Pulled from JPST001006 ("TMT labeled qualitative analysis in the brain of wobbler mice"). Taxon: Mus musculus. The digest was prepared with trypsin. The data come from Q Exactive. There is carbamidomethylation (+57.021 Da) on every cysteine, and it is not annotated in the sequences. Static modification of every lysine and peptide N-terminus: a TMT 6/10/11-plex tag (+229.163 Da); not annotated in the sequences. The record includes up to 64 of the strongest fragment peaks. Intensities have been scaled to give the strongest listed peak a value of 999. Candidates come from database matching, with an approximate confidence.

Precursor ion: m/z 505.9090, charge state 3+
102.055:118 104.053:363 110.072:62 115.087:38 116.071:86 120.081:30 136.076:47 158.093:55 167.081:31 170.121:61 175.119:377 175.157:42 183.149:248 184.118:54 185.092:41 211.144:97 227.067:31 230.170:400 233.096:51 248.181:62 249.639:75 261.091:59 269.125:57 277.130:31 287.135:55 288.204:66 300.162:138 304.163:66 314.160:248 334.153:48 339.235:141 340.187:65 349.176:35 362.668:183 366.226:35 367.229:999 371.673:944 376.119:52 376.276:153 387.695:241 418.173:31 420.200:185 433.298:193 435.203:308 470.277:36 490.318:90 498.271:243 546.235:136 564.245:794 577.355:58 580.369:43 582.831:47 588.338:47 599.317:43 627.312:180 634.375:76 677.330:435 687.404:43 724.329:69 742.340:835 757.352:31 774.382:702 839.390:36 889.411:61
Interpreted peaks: 175.119 (y1), 304.163 (y2), 435.203 (y3), 564.245 (y4), 677.330 (y5), 774.382 (y6), 387.695 (y6(2+)), 889.411 (y7), 367.229 (b1), 184.118 (b1(2+)), 498.271 (b2), 249.639 (b2(2+)), 627.312 (b3), 314.160 (b3(2+)), 742.340 (b4), 371.673 (b4(2+)), 839.390 (b5), 420.200 (b5(2+)), 158.093 (y1-17), 287.135 (y2-17), 418.173 (y3-17), 546.235 (y4-18), 757.352 (y6-17), 724.329 (b4-18), 362.668 (b4-18(2+)), 339.235 (a1), 470.277 (a2), 599.317 (a3), 183.149 (internal-PL-28), 211.144 (internal-PL), 233.096 (internal-ME-28), 261.091 (internal-ME), 340.187 (internal-PLE), 376.119 (internal-MED), 102.055 (imm(E)), 104.053 (imm(M)), 110.072 (imm(H)), 230.170 (whole tag)
ID: HMEDPLEMER
Match confidence: 99%
Modified residues: only the fixed ones
Formula: C60[13C]4H103N16[15N]O21S2
Monoisotopic mass: 1514.7060 Da
Precursor error: -0.6 ppm
Bonds covered: 9 of 9
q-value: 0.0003
From protein: Cytoglobin (Cygb, Q9CX80)
Protein positions: 65-74
Measured neutral mass: 1514.705 Da
Order taken from the database: none